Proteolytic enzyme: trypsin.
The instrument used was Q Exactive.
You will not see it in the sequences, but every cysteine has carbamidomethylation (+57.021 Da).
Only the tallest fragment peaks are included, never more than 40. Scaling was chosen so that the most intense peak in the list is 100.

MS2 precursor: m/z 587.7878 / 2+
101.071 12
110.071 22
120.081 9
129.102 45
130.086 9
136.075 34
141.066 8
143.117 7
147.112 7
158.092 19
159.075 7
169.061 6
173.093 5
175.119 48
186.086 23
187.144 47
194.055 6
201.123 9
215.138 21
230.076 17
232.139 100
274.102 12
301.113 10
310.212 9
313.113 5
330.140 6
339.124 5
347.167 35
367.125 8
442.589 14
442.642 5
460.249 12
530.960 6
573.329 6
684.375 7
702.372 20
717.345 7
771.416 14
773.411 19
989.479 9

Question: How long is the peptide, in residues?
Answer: It contains 11 residues.

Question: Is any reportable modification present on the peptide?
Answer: Reportable modification: yes; deamidation on N9.

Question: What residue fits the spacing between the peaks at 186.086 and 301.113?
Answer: The gap comes to 115.027. The residue that fits is aspartate (D), residue mass 115.027.

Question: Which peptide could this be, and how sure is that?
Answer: {"ANDTAEIIN(deam)GR": "99%"}

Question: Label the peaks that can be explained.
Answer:
| m/z | ion |
|---|---|
| 232.139 | y(2) |
| 175.119 | y(1) |
| 347.167 | y(3) |
| 186.086 | b(2) |
| 702.372 | y(6) |
| 773.411 | y(7) |
| 158.092 | a(2) |
| 230.076 | int(ND) |
| 460.249 | y(4) |
| 301.113 | b(3) |
| 989.479 | y(9) |
| 684.375 | y(6)-H2O |
| 330.140 | y(3)-NH3 |
| 573.329 | y(5) |
| 169.061 | b(2)-NH3 |
| 173.093 | int(TA) |

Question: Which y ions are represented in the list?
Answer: y1, y2, y3, y4, y5, y6, y7 and y9.

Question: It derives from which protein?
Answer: Methyl-accepting chemotaxis protein (HMPREF9195_00703, A0AA87TFD2, Treponema medium), residues 50 to 60.

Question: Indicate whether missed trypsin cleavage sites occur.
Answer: The peptide contains none.

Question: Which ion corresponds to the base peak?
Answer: m/z 232.139, ion y(2), the last 2 residues (GR), charge 1+.